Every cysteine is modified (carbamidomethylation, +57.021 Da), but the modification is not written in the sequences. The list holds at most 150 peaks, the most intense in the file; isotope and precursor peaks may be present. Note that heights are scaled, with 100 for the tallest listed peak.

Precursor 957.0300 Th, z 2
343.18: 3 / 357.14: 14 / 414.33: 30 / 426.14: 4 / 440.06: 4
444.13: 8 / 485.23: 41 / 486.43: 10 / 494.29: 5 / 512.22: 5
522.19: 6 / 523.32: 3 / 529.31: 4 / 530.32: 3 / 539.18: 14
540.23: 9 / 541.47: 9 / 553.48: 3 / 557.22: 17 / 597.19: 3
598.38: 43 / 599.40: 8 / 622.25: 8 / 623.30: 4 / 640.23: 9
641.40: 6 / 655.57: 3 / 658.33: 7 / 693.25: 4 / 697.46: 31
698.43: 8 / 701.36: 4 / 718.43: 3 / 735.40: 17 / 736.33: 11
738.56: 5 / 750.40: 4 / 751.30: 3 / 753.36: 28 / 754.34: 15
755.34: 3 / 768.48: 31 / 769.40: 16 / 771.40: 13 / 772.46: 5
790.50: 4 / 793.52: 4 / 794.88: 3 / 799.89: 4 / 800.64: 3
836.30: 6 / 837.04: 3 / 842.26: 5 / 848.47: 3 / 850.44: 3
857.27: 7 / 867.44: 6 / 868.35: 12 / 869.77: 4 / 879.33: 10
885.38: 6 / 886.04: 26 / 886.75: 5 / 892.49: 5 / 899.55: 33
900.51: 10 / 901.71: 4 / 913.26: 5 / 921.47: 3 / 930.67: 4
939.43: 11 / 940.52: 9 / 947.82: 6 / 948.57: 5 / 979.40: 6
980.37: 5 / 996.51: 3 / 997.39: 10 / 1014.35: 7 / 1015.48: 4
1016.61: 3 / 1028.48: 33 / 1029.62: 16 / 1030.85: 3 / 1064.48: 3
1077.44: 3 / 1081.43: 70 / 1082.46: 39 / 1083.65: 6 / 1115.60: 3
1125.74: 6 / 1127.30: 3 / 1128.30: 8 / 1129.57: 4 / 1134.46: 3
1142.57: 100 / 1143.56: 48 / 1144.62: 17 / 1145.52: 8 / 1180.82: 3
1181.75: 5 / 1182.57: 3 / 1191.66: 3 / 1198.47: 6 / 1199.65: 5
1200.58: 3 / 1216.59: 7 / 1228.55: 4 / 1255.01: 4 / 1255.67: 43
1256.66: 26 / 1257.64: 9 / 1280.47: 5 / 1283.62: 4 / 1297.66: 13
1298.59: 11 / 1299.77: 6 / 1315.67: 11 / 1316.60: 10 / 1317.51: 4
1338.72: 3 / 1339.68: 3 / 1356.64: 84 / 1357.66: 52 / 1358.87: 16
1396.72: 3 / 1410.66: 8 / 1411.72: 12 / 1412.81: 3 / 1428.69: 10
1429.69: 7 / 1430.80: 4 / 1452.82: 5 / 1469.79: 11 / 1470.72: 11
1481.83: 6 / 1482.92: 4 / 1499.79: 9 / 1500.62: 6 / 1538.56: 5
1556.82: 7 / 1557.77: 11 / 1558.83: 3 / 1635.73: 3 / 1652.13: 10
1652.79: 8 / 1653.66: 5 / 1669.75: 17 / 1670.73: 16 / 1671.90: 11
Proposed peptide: TVDQLTLNEMAVIAGLPK - 99%
Elemental formula: C84H145N21O27S; Mass error: +6.0 ppm; Matched intensity: 64%; Bonds covered: 13 of 17; Source protein: Penicillin-binding protein 1A (mrcA, P02918); Protein positions: 187-204
Marked peaks: y3 (357.14), y4 (414.33), y5 (485.23), y6 (598.38), y7 (697.46), y8 (768.48), y9 (899.55), y10 (1028.48), y11 (1142.57), y12 (1255.67), y13 (1356.64), y14 (1469.79), y14++ (735.40), b4 (444.13), b5 (557.22), b6 (658.33), b7 (771.40), b8 (885.38), b10 (1145.52), b11 (1216.59), b12 (1315.67), b13 (1428.69), b14 (1499.79), b15 (1556.82), b16 (1669.75), y8-H2O (750.40), y13-H2O (1338.72), y13-NH3 (1339.68), y14-NH3 (1452.82), b4-H2O (426.14), b5-H2O (539.18), b6-H2O (640.23), b7-H2O (753.36), b8-H2O (867.44), b8-NH3 (868.35), b9-H2O (996.51), b9-NH3 (997.39), b11-H2O (1198.47), b12-H2O (1297.66), b13-H2O (1410.66), b13-NH3 (1411.72), b16-NH3 (1652.79), a5 (529.31), y5 M+1 (486.43), y6 M+1 (599.40), y7 M+1 (698.43), y8 M+1 (769.40), b7 M+1 (772.46), y9 M+1 (900.51), y10 M+1 (1029.62), y11 M+1 (1143.56), y12 M+1 (1256.66), b12 M+1 (1316.60), y13 M+1 (1357.66), b13-NH3 M+1 (1412.81), b13 M+1 (1429.69), y14 M+1 (1470.72), b14 M+1 (1500.62), b16-NH3 M+1 (1653.66), b16 M+1 (1670.73)

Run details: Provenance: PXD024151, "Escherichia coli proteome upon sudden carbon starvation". Sample: Escherichia coli. Sample conditions: material: cells. Protein cleavage by trypsin. Note that the data were acquired on LTQ Orbitrap Elite with CID fragmentation. Fragment tolerance: 0.5 m/z.